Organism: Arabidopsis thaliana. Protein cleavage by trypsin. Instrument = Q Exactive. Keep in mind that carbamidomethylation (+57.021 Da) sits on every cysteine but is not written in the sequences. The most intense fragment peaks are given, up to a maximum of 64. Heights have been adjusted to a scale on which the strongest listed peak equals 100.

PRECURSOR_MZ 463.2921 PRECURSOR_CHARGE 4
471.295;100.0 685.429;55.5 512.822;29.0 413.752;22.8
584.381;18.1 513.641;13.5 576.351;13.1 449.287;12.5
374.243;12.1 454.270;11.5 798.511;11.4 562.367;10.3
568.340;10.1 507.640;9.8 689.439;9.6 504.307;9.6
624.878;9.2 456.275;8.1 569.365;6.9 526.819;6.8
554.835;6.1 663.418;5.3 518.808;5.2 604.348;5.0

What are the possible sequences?
LVVHITKNFLTLPNIK - probable, 90%

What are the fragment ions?
- y(3), 374.243
- y(4), 471.295
- y(5), 584.381
- y(6), 685.429
- y(7), 798.511
- y(13)^3, 513.641
- b(4), 449.287
- b(5), 562.367
- b(6), 663.418
- b(9)^2, 526.819
- y(4)-NH3, 454.270
- b(11)-H2O^2, 624.878